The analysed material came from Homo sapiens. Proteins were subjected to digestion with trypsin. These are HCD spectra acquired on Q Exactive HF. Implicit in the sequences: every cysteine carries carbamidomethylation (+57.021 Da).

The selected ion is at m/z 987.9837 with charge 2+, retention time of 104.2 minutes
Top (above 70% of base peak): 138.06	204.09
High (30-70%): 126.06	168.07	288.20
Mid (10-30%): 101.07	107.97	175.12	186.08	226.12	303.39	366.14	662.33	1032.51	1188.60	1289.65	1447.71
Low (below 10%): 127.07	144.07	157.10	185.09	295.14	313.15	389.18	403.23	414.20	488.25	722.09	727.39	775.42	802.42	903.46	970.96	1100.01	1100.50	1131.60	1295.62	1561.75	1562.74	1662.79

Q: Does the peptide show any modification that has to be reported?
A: No reportable modification.

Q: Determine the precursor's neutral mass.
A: It comes to 1973.953 Da, via (m/z − 1.00728) × 2.

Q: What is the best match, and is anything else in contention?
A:
* SPQTNGTTGVEQICVDIR [0.99]

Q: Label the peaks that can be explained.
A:
175.12  y1
288.20  y2
403.23  y3
662.33  y5
775.42  y6
903.46  y7
1032.51  y8
1131.60  y9
1188.60  y10
1289.65  y11
1447.71  y13
1561.75  y14
1662.79  y15
185.09  b2
313.15  b3
414.20  b4
295.14  b3-H2O
1295.62  b13-H2O
157.10  a2
101.07  imm. Q
1562.74  y14 M+1

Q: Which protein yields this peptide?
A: Neuronal membrane glycoprotein M6-b (GPM6B, Q13491), residues 173 to 190.

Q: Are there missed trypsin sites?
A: The peptide contains none.